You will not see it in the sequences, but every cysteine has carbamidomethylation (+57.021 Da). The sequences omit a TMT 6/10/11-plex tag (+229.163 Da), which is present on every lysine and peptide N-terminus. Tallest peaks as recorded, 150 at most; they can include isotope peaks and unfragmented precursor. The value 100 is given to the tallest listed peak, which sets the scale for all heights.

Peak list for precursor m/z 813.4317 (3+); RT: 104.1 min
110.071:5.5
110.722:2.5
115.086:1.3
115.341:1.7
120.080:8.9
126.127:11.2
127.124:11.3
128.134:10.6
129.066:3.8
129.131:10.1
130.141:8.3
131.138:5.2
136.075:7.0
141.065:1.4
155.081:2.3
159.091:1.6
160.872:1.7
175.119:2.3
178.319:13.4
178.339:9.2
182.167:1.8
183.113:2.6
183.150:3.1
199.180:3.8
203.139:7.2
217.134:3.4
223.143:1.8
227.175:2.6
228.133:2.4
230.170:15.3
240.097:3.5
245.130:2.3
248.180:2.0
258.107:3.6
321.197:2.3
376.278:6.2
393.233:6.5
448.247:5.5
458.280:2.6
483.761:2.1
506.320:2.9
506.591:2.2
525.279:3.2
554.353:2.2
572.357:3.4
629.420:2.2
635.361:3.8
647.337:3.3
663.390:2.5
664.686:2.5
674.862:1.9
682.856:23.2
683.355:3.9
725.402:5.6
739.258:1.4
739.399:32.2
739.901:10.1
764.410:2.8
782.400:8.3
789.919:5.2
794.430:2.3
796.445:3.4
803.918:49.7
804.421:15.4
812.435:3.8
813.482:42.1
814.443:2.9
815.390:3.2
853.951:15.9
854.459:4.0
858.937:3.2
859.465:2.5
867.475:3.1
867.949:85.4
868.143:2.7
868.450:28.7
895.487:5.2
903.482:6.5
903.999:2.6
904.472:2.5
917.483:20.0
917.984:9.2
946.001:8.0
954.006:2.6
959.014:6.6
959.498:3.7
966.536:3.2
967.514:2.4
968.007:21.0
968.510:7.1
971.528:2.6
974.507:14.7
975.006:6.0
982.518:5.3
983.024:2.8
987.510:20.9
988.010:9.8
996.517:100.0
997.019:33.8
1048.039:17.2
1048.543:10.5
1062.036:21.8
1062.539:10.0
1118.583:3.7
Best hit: YLEEERPFAIEQVTGMLLA
Confidence: confident, 99%
Mass error: -1.4 ppm
Protein match: Heat shock 70 kDa protein 4L (HSPA4L, O95757)
Order taken from the database: E5-R6, P7-F8, L18-A19
Peak identities: 120.080 imm F, 126.127 tag reporter, 127.124 tag reporter, 128.134 tag reporter, 129.131 tag reporter, 130.141 tag reporter, 131.138 tag reporter, 136.075 imm Y, 199.180 internal LL-CO, 203.139 y2, 217.134 internal PF-CO, 227.175 internal LL, 228.133 internal QV, 230.170 intact tag, 240.097 internal EQ-H2O, 245.130 internal PF, 258.107 internal EQ, 393.233 b1, 506.320 b2, 525.279 b6++, 635.361 b3, 647.337 b8++, 682.856 b9++, 683.355 b9++ isotope, 739.399 b10++, 739.901 b10++ isotope, 764.410 b4, 803.918 b11++, 804.421 b11++ isotope, 858.937 b12-H2O++, 867.949 b12++, 868.450 b12++ isotope, 917.483 b13++, 917.984 b13++ isotope, 959.498 b14-NH3++, 968.007 b14++, 968.510 b14++ isotope, 987.510 b15-H2O++, 988.010 b15-H2O++ isotope, 996.517 b15++, 997.019 b15++ isotope, 1062.036 b16++, 1062.539 b16++ isotope, 1118.583 b17++

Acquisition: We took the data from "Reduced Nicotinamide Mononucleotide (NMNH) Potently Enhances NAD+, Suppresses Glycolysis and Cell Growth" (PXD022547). The sample material stems from Homo sapiens. Sample conditions: material: cultured cells. Proteins were digested with trypsin. MS/MS on Orbitrap Fusion Lumos, fragmentation by HCD.